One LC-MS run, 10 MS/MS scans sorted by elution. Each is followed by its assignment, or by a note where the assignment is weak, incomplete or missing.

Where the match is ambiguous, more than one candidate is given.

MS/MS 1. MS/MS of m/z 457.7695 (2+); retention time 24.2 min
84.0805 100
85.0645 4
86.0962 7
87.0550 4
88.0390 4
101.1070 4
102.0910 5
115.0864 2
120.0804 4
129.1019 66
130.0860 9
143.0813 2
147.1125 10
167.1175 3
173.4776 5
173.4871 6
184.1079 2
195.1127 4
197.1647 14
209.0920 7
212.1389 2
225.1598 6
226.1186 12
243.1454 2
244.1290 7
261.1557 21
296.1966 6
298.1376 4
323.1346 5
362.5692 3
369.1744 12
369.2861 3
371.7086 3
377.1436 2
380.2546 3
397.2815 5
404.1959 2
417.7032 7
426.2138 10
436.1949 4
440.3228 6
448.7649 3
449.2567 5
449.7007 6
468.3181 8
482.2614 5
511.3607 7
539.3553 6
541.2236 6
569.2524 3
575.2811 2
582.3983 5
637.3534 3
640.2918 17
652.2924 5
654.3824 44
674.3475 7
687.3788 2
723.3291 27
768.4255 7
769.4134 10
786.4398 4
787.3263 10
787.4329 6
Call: none found
Measured neutral mass: 913.524 Da

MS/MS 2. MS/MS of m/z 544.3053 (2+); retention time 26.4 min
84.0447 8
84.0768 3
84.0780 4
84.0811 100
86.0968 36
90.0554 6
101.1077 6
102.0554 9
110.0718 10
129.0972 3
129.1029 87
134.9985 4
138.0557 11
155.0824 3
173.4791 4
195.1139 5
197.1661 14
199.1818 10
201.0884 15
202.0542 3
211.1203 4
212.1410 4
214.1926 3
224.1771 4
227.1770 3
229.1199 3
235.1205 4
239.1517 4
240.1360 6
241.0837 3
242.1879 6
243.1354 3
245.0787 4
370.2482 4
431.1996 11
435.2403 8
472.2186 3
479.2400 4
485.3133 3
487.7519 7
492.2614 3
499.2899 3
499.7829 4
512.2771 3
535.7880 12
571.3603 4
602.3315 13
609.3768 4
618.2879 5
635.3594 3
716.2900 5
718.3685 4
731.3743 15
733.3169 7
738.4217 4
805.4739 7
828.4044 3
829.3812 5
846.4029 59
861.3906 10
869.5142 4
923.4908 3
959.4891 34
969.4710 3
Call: KIQKELEEA
Confidence: 85%
Runners-up: anything else - 15%
PTMs: none
Bonds covered: 4 of 8
Protein match: Nuclear cap-binding protein subunit 1 (NCBP1, Q09161)
Location: 654-662
Measured neutral mass: 1086.596 Da
What each peak is: 84.0811 -> immonium K-NH3, 86.0968 -> immonium L/I, 201.0884 -> y2-H2O, 535.7880 -> p-NH3++, 102.0554 -> immonium E, 84.0447 -> immonium E-H2O, 90.0554 -> y1, 242.1879 -> b2, 101.1077 -> a1, 224.1771 -> b2-H2O, 718.3685 -> y6, 869.5142 -> b7, 370.2482 -> b3, 499.7829 -> b8++, 609.3768 -> b5-H2O, 828.4044 -> y7-H2O, 214.1926 -> a2, 499.2899 -> internal IQKE

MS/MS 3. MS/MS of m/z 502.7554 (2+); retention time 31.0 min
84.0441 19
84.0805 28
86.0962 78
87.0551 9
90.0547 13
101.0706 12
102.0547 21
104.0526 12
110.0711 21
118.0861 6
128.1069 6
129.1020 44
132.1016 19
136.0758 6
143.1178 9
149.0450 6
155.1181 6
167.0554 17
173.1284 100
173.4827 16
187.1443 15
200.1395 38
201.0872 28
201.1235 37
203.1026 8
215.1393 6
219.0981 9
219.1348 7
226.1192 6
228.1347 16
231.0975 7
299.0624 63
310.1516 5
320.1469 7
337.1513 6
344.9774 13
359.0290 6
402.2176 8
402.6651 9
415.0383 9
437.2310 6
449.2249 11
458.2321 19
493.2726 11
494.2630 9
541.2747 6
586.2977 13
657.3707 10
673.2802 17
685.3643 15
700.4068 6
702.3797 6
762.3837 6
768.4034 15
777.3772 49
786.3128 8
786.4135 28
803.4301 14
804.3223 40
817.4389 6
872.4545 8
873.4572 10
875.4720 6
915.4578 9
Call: NLSRDVTEA
Confidence: 90%
PTMs: none
Bonds covered: 5 of 8
Protein match: Cytotoxic granule associated RNA binding protein TIA1 (TIA1, P31483)
Location: 13-21
Measured neutral mass: 1003.496 Da
What each peak is: 86.0962 -> immonium L/I, 777.3772 -> y7, 200.1395 -> a2, 786.4135 -> b7, 201.0872 -> y2-H2O, 102.0547 -> immonium E, 458.2321 -> b8++, 84.0441 -> immonium E-H2O, 228.1347 -> b2, 685.3643 -> b6, 768.4034 -> b7-H2O, 586.2977 -> b5, 90.0547 -> y1, 449.2249 -> b8-H2O++, 657.3707 -> a6, 87.0551 -> a1, 219.0981 -> y2, 915.4578 -> b8, 872.4545 -> y8-H2O, 320.1469 -> y3

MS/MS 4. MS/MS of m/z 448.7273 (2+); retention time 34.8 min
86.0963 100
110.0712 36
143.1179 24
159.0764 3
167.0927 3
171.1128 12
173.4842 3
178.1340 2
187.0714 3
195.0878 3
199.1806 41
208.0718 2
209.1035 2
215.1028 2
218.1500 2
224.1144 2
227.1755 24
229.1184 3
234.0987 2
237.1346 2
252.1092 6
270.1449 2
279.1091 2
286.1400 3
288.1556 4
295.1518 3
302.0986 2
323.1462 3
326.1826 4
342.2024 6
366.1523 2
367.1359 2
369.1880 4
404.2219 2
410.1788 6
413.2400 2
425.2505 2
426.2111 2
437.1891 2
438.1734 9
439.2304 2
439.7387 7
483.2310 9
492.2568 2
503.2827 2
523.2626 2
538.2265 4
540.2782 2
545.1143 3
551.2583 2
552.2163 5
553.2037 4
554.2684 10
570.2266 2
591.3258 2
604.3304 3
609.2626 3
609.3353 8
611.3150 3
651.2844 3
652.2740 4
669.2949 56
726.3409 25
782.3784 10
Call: AVDADVHAV
Confidence: 95%
PTMs: none
Bonds covered: 5 of 8
Protein match: Methylmalonyl-CoA mutase, mitochondrial (MMUT, P22033)
Location: 661-669
Measured neutral mass: 895.440 Da
What each peak is: 110.0712 -> immonium H, 726.3409 -> y7, 143.1179 -> a2, 171.1128 -> b2, 326.1826 -> y3, 286.1400 -> b3, 611.3150 -> y6, 302.0986 -> internal DAD, 540.2782 -> y5, 425.2505 -> y4
Probably mixed in: ILDAGGHNV [z=2] - 227.1755 -> b2, 342.2024 -> b3, 369.1880 -> y3, 413.2400 -> b4, 426.2111 -> y4, 483.2310 -> y5, 554.2684 -> y6, 669.2949 -> y7, 782.3784 -> y8

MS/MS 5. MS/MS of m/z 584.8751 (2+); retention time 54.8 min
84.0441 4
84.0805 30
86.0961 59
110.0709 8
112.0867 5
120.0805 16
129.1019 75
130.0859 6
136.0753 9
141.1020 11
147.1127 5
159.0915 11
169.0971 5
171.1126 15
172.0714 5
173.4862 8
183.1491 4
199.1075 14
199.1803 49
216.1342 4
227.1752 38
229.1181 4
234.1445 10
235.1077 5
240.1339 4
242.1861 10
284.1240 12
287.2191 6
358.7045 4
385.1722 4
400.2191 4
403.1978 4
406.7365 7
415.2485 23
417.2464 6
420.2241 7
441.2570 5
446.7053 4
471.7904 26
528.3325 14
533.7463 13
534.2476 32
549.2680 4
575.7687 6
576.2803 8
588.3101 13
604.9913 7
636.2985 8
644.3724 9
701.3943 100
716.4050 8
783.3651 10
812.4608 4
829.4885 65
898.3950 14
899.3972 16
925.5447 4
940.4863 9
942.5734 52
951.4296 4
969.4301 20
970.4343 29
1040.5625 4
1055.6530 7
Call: unidentified
Measured neutral mass: 1167.736 Da

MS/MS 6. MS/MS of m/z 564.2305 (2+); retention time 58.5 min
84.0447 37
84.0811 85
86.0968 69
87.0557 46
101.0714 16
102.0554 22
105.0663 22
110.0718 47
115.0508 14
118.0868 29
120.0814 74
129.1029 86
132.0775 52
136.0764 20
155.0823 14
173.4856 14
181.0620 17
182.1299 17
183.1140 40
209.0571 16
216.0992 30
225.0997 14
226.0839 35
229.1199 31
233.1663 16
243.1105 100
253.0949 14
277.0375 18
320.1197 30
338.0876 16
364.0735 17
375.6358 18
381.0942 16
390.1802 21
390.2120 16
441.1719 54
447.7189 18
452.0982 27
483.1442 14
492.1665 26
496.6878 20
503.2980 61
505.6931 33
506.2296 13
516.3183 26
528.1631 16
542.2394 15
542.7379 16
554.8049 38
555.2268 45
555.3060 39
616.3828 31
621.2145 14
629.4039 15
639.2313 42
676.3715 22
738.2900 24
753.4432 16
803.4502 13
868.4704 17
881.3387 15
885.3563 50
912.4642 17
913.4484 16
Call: no peptide assigned
Measured neutral mass: 1126.446 Da

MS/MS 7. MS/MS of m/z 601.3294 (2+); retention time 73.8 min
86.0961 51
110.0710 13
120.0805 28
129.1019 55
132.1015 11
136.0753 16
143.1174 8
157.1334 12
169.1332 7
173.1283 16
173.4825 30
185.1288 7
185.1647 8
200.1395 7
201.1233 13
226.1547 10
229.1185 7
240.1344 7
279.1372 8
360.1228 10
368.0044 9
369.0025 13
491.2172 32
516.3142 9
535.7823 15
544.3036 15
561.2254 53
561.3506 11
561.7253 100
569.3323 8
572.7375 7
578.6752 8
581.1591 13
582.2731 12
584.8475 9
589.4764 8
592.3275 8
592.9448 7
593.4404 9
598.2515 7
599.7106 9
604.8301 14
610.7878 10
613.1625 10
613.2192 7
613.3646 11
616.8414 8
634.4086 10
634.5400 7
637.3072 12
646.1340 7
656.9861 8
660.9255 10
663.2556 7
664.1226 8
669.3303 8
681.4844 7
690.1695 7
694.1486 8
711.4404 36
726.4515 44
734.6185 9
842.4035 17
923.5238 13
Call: KLLENIPDM(+15.99)L
Confidence: 55%
Runners-up: anything else - 45%
Measured neutral mass: 1200.644 Da
What each peak is: 86.0961 -> immonium L/I, 711.4404 -> b6, 491.2172 -> y4, 535.7823 -> b9++, 923.5238 -> b8, 132.1015 -> y1, 279.1372 -> y2, 569.3323 -> p-CH4SO++, 592.3275 -> p-H2O++

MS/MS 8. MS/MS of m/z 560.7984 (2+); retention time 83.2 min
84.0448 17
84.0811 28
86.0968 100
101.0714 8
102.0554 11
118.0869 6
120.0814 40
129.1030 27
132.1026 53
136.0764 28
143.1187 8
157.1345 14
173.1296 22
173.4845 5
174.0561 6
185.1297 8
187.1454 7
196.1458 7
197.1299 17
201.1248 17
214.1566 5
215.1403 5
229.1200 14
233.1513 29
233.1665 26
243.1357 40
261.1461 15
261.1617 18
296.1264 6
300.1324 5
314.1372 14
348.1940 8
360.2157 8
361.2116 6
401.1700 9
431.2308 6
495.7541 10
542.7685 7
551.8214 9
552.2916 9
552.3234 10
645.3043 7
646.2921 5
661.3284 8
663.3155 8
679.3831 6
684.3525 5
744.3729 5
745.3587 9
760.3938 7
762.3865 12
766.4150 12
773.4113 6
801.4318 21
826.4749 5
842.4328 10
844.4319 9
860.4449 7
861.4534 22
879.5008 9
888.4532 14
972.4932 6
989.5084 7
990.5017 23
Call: FLSPTDVQTI
Confidence: 95%
PTMs: none
Bonds covered: 6 of 9
Protein match: TATA element modulatory factor (TMF1, P82094)
Location: 100-109
Measured neutral mass: 1119.582 Da
What each peak is: 86.0968 -> immonium L/I, 132.1026 -> y1, 120.0814 -> immonium F, 233.1513 -> y2, 233.1665 -> a2, 261.1617 -> b2, 84.0448 -> immonium Q-NH3, 888.4532 -> b8, 314.1372 -> internal PTD, 842.4328 -> y8-H2O, 401.1700 -> internal SPTD, 552.2916 -> p-NH3++, 348.1940 -> b3, 661.3284 -> b6, 101.0714 -> immonium Q, 860.4449 -> y8, 989.5084 -> b9, 760.3938 -> b7, 361.2116 -> y3, 773.4113 -> y7, 296.1264 -> internal PTD-H2O, 215.1403 -> y2-H2O
Probably mixed in: SLYGGNAVVEL [z=2] - 201.1248 -> b2, 261.1461 -> y2, 360.2157 -> y3, 663.3155 -> b7, 762.3865 -> b8, 861.4534 -> b9, 990.5017 -> b10

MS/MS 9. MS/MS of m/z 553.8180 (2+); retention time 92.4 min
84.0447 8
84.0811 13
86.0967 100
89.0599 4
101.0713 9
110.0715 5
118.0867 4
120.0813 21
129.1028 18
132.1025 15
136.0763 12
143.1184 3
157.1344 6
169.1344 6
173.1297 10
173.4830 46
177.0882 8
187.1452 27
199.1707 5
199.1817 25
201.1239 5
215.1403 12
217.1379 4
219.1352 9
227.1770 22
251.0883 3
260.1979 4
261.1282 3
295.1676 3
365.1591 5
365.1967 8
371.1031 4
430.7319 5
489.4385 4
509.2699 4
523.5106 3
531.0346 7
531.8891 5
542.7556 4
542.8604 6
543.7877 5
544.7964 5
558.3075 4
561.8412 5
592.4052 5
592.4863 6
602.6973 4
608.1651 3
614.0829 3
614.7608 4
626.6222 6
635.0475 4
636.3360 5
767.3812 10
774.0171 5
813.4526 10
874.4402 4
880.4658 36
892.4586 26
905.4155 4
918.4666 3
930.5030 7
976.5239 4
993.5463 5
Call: ILLMNDFKL
Confidence: 95%
PTMs: none
Bonds covered: 6 of 8
Protein match: Calcium uniporter regulatory subunit MCUb, mitochondrial (MCUB, Q9NWR8)
Location: 128-136
Measured neutral mass: 1105.621 Da
What each peak is: 86.0967 -> immonium L/I, 880.4658 -> y7, 199.1817 -> a2, 227.1770 -> b2, 120.0813 -> immonium F, 132.1025 -> y1, 84.0811 -> immonium K-NH3, 767.3812 -> y6, 993.5463 -> y8, 636.3360 -> y5, 976.5239 -> y8-NH3, 260.1979 -> y2

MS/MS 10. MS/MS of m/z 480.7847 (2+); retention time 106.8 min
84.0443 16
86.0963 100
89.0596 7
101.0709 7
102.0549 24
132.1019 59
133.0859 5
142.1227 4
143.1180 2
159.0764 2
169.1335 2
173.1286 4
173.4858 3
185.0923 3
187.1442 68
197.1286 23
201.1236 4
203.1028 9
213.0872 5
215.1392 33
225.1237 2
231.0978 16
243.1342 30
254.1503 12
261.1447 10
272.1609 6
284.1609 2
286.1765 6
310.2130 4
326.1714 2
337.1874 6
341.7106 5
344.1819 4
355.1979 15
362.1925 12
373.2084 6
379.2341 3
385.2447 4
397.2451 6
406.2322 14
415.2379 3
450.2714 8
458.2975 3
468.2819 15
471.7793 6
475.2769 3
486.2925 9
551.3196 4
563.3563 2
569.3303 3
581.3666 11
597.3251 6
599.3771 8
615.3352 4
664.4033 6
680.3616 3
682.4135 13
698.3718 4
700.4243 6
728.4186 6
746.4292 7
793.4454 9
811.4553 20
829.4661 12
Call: GTITLITEL
Confidence: 98%
PTMs: none
Bonds covered: 7 of 8
Protein match: AP-1 complex subunit gamma-like 2 (AP1G2, O75843)
Location: 194-202
Measured neutral mass: 959.555 Da
What each peak is: 86.0963 -> immonium L/I, 187.1442 -> internal TI-CO, 132.1019 -> y1, 215.1392 -> internal TI, 243.1342 -> y2-H2O, 102.0549 -> immonium E, 197.1286 -> internal TI-H2O, 811.4553 -> b8-H2O, 84.0443 -> immonium E-H2O, 231.0978 -> internal TE, 468.2819 -> b5-H2O, 355.1979 -> b4-H2O, 682.4135 -> b7-H2O, 254.1503 -> b3-H2O, 829.4661 -> b8, 362.1925 -> y3, 581.3666 -> b6-H2O, 261.1447 -> y2, 203.1028 -> internal TE-CO, 486.2925 -> b5, 599.3771 -> b6, 373.2084 -> b4, 700.4243 -> b7, 272.1609 -> b3, 471.7793 -> p-H2O++, 213.0872 -> internal TE-H2O, 344.1819 -> y3-H2O, 458.2975 -> a5, 475.2769 -> y4, 159.0764 -> b2

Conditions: Sample origin: Homo sapiens. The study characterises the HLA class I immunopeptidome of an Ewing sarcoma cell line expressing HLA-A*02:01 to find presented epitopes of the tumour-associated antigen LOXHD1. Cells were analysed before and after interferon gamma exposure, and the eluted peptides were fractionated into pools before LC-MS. Sample conditions: run type: fraction series; strain: SK-N-MC expressing HLA-A*02:01; material: cells; health: Ewing sarcoma; treatment: interferon gamma; dose: 100 IU/mL; time: 24 h; extract: HLA class I peptides (bb7.2 immunoprecipitation); fraction: 1. A protease was not used on the sample before the peptides were measured. Fragment spectra were generated by HCD and measured on Orbitrap Fusion.